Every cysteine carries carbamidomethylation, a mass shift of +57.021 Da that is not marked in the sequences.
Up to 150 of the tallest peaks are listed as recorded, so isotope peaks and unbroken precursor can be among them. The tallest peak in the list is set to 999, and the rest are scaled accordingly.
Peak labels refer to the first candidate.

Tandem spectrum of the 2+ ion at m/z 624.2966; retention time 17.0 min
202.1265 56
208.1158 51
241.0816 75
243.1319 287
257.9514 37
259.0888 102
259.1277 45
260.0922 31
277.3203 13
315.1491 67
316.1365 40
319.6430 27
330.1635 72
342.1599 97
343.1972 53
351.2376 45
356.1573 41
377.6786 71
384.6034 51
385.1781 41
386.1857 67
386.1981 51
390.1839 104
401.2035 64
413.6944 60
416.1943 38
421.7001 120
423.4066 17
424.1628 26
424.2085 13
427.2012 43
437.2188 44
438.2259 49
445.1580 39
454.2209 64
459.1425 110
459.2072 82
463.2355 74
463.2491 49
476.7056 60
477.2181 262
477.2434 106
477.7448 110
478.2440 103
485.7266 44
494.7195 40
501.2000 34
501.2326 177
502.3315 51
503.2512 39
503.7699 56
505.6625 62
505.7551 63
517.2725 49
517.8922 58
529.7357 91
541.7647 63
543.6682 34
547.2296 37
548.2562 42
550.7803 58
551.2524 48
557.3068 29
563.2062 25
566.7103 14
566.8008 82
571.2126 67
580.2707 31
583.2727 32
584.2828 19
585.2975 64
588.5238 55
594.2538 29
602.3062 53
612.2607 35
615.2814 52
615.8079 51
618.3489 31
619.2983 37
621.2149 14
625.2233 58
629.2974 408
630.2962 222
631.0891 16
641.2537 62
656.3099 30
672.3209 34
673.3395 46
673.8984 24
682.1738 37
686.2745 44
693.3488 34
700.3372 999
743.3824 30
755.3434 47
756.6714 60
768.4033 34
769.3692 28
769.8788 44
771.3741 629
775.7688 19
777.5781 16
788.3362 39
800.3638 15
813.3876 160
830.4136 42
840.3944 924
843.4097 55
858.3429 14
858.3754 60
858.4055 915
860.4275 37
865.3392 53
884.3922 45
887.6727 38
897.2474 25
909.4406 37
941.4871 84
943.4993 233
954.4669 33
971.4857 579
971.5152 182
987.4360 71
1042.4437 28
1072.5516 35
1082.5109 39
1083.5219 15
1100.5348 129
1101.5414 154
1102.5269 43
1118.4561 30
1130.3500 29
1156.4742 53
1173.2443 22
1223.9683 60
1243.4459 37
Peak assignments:
y3: 390.1839
y4: 477.2181
y5: 548.2562
y6: 619.2983
b4: 501.2326
b5: 629.2974
b5(2+): 315.1491
b6: 700.3372
b7: 771.3741
b7(2+): 386.1857
b8: 858.4055
b9: 971.4857
b10: 1100.5348
b10(2+): 550.7803
y2-18: 259.0888
y4-18: 459.2072
y8-17: 858.3754
y9-17: 987.4360
b3-17: 356.1573
b5-17: 612.2607
b6-17(2+): 342.1599
b7-17(2+): 377.6786
b8-18: 840.3944
b9-17: 954.4669
b9-18(2+): 477.2434
b9-17(2+): 477.7448
b10-18: 1082.5109
b10-18(2+): 541.7647
a7: 743.3824
a8: 830.4136
a9: 943.4993
prec-18(2+): 615.2814
internal LE: 243.1319
internal SLE: 330.1635
internal AASL: 343.1972
internal ASLE: 401.2035
y2-18 iso1: 260.0922
b9-17(2+) iso1: 478.2440
b5 iso1: 630.2962
b10-18 iso1: 1083.5219
b10 iso1: 1101.5414
Candidates:
  RSEQQAASLEE, probability 99%
Modified residues: none | Share of listed intensity explained: 64% | Backbone bonds with an ion: 7 of 10 | Protein match: Methyl-accepting chemotaxis protein (CCNA_00348, A0A0H3C535) | Residues: 370-380 | Organism: Caulobacter vibrioides | Observed mass: 1246.579 Da

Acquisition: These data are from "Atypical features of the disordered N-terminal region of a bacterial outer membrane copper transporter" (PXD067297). The biological source of the sample is Caulobacter vibrioides NA1000. Sample details: strain: NA1000; medium: PYE. Digestion was done with trypsin. What were the spectra measured on? timsTOF Pro.